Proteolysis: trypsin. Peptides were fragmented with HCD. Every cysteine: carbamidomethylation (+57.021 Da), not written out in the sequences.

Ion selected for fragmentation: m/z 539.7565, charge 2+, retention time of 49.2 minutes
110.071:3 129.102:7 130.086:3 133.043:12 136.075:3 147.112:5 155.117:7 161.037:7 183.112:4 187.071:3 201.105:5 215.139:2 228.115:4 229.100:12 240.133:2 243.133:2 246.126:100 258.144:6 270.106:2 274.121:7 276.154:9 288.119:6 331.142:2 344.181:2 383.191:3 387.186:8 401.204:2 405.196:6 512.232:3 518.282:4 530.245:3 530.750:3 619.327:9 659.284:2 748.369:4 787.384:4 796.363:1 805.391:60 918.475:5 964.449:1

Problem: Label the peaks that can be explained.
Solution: 147.112 is y1; 276.154 is y2; 405.196 is y3; 518.282 is y4; 619.327 is y5; 748.369 is y6; 805.391 is y7; 918.475 is y8; 274.121 is b2; 331.142 is b3; 129.102 is y1-H2O; 130.086 is y1-NH3; 258.144 is y2-H2O; 387.186 is y3-H2O; 787.384 is y7-H2O; 133.043 is a1; 246.126 is a2; 530.750 is parent-H2O++; 187.071 is int. GE; 215.139 is int. TL; 243.133 is int. LE; 270.106 is int. GET-H2O; 288.119 is int. GET; 344.181 is int. ETL; 401.204 is int. IGET

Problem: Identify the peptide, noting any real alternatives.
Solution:
1) CIGETLEEK, confident

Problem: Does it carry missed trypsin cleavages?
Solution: No missed sites.

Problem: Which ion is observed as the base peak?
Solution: m/z 246.126 is labelled a2, which refers to the first 2 residues (CI), charge 1+, minus CO.

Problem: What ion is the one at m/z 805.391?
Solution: Peak m/z 805.391 -> y7: the last 7 residues (GETLEEK), charge 1+.